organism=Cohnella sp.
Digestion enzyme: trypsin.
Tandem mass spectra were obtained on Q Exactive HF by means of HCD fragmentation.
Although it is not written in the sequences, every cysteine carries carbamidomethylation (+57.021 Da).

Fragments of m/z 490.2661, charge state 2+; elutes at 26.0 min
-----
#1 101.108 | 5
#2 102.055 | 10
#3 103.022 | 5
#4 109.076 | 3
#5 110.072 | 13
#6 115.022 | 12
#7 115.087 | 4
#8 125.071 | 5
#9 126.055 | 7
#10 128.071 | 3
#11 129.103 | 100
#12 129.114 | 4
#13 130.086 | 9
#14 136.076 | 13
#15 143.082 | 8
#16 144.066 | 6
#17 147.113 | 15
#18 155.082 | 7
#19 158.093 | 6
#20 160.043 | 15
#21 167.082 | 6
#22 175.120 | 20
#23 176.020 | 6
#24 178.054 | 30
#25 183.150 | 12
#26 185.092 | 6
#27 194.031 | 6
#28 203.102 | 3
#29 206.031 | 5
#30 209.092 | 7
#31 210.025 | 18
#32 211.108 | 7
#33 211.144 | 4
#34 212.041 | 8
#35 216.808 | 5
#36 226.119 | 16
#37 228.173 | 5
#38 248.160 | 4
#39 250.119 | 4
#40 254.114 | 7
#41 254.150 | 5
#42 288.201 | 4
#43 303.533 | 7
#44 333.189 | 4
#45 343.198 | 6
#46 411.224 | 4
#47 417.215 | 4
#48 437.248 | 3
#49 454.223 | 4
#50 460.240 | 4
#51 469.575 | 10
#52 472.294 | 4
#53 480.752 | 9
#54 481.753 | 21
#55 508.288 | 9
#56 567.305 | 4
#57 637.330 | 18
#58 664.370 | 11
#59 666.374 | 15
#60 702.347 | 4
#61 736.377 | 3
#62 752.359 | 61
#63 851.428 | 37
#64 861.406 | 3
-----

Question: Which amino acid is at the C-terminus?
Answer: R = arginine.

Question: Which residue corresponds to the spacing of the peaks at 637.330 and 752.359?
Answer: Gap 115.029: aspartate (D), residue mass 115.027.

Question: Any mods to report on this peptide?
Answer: None to report.

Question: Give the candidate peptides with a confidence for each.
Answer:
#1 KVDEAVYR	0.99

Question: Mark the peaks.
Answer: 101.11 a(1); 102.06 imm E; 129.11 imm R; 136.08 imm Y; 158.09 y(1)-17; 175.12 y(1); 211.14 b(2)-17; 228.17 b(2); 343.20 b(3); 417.22 y(7)-18^2; 437.25 y(3); 481.75 precursor-17^2; 508.29 y(4); 637.33 y(5); 752.36 y(6); 851.43 y(7)

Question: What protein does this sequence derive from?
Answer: BMP family ABC transporter substrate-binding protein (KB449_10020, A0ABT6TEX5, Cohnella hashimotonis), residues 316 to 323.

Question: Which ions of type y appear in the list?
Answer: y1, y3, y4, y5, y6 and y7.

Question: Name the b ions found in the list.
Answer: b2 and b3.

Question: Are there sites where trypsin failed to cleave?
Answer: 1 missed, following K1.